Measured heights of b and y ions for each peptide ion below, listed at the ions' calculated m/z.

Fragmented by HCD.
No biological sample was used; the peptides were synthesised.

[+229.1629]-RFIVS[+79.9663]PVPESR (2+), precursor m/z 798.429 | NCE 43
(175.12 59) = y1
(262.15 100) = y2
(386.27 34) = b1
(488.25 37) = y4
(533.34 14) = b2
(646.42 9) = b3
(684.37 35) = y6
(745.49 7) = b4

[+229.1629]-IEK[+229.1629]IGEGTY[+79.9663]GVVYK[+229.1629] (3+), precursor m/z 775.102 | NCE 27
(343.25 11) = b1
(376.28 27) = y1
(415.28 16) = b3²⁺
(471.82 36) = b4²⁺
(500.33 23) = b5²⁺
(539.34 53) = y2
(564.86 100) = b6²⁺
(593.37 29) = b7²⁺
(638.41 36) = y3
(643.89 23) = b8²⁺
(737.48 5) = y4
(765.40 40) = b9²⁺
(793.92 16) = b10²⁺
(843.45 54) = b11²⁺
(892.98 49) = b12²⁺
(926.50 13) = y12²⁺
(974.52 12) = b13²⁺
(991.03 13) = y13²⁺
(1037.53 7) = y6
(1128.70 6) = b6
(1138.57 7) = y7
(1195.60 24) = y8
(1381.66 8) = y10

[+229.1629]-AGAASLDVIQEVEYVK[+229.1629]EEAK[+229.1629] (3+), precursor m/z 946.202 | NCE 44
(301.21 14) = b1
(358.23 17) = b2
(376.28 13) = y1
(429.27 27) = b3
(447.31 13) = y2
(500.30 25) = b4
(531.83 2) = y5²⁺
(576.36 8) = y3
(581.37 1) = y6²⁺
(587.34 29) = b5
(662.90 2) = y7²⁺
(700.42 9) = b6
(705.40 10) = y4
(727.42 1) = y8²⁺
(815.45 100) = b7
(914.51 32) = b8
(1027.60 12) = b9
(1062.66 7) = y5
(1155.66 4) = b10
(1161.72 3) = y6
(1284.70 4) = b11
(1324.79 2) = y7
(1383.77 1) = b12
(1453.83 2) = y8
(1512.81 1) = b13
(1552.90 1) = y9

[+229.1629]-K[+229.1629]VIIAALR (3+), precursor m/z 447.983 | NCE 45
(175.12 85) = y1
(288.20 7) = y2
(294.22 35) = b1²⁺
(343.75 61) = b2²⁺
(359.24 8) = y3
(400.29 100) = b3²⁺
(456.84 50) = b4²⁺
(492.35 23) = b5²⁺
(527.87 2) = b6²⁺
(543.36 19) = y5
(587.43 9) = b1
(656.45 11) = y6
(686.50 7) = b2
(755.51 17) = y7
(799.58 8) = b3
(912.66 3) = b4
(983.70 2) = b5

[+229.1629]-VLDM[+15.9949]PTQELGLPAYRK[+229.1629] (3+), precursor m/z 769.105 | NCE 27
(329.24 42) = b1
(376.28 21) = y1
(432.27 26) = y5²⁺
(442.32 21) = b2
(517.32 11) = y7²⁺
(557.35 100) = b3
(573.86 53) = y8²⁺
(702.41 11) = y10²⁺
(704.39 32) = b4
(801.46 53) = y12²⁺
(863.53 37) = y5
(874.98 74) = y13²⁺
(902.49 11) = b6
(932.50 11) = y14²⁺
(989.04 26) = y15²⁺
(1033.64 11) = y7
(1146.72 5) = y8
(1159.59 5) = b8